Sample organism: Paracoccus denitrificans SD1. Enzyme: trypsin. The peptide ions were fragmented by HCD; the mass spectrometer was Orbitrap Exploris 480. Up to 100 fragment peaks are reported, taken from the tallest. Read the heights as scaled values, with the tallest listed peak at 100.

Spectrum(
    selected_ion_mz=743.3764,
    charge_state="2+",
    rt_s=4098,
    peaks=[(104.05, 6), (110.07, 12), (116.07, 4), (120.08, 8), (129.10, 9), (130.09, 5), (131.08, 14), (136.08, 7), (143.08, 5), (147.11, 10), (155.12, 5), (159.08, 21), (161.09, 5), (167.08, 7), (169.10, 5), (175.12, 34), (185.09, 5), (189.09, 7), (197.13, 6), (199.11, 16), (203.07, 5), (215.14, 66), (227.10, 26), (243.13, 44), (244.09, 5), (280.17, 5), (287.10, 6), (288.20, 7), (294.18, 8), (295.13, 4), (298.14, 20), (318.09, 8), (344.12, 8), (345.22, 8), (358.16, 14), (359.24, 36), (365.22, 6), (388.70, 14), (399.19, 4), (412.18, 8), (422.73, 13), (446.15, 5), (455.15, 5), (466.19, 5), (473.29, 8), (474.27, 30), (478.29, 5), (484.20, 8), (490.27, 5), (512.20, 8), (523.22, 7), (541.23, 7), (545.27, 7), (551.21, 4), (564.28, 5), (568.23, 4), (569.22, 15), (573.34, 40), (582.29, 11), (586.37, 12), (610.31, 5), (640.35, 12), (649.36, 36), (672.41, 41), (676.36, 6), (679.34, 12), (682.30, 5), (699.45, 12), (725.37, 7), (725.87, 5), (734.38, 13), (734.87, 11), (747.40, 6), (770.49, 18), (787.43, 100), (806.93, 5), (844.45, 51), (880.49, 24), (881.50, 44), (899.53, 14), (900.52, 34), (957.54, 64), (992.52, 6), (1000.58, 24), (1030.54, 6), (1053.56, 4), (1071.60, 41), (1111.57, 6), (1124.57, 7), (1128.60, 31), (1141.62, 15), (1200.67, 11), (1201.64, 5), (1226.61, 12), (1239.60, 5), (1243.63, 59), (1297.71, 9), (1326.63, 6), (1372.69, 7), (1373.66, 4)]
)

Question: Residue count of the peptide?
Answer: Residues: 14.

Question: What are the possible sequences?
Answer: LEDGNGLDVVDALR
Probability correct: 90%
Lower-ranked matches: n/a

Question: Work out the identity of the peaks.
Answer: y1 at 175.12, a2 at 215.14, b2 at 243.13, internal DGN at 287.10, y2 at 288.20, internal DGNG at 344.12, b3 at 358.16, y3 at 359.24, y4 at 474.27, b5-NH3 at 512.20, b6-H2O at 568.23, b6-NH3 at 569.22, y5 at 573.34, y6 at 672.41, b7-NH3 at 682.30, precursor-NH3++ at 734.87, y7 at 787.43, y8 at 900.52, y9 at 957.54, y11-NH3 at 1111.57, y11 at 1128.60, y12-NH3 at 1226.61, y12 at 1243.63
Probable co-eluting peptide: STPEATEAILQGLR [z=2] - b2 at 189.09, y3 at 345.22, y4 at 473.29, y5 at 586.37, y6 at 699.45, y7 at 770.49, y8 at 899.53, y9 at 1000.58, y12 at 1297.71